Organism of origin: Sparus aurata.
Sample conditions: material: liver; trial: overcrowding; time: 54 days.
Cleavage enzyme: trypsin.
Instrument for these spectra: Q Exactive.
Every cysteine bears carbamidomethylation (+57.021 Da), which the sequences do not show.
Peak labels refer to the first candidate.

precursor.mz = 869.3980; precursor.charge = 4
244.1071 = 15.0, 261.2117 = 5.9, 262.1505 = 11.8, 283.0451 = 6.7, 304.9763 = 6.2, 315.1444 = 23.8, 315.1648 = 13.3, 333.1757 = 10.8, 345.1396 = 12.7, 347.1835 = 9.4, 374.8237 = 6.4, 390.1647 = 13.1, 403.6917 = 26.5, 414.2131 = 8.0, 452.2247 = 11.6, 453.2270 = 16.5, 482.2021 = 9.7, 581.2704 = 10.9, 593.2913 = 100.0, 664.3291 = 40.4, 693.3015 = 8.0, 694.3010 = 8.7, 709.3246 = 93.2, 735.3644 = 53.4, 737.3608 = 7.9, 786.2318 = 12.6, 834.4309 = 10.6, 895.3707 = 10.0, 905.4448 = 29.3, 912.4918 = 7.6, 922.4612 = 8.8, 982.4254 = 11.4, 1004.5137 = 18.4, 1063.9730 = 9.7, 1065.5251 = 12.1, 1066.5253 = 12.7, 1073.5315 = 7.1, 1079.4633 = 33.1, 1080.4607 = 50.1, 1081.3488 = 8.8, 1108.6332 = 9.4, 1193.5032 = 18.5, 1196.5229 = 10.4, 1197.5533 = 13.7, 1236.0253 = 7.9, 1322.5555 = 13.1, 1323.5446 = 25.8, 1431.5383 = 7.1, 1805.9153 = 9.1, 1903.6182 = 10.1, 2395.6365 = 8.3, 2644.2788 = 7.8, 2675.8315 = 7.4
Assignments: 333.1757 y3 | 593.2913 y5 | 664.3291 y6 | 735.3644 y7 | 834.4309 y8 | 1065.5251 y11 | 1063.9730 y20++ | 1236.0253 y23++ | 452.2247 b4 | 581.2704 b5 | 709.3246 b6 | 403.6917 b7++ | 905.4448 b8 | 453.2270 b8++ | 1004.5137 b9 | 315.1648 y3-H2O | 347.1835 b3-H2O | 1073.5315 b10-H2O | 1196.5229 b21-H2O++ | 345.1396 internal SEQ | 390.1647 internal PYE | 1066.5253 y11 13C
Ranking:
1) NIHSEQPVVSQEYTDN(deam)GHEIMGSSVAAPYEGK | 0.55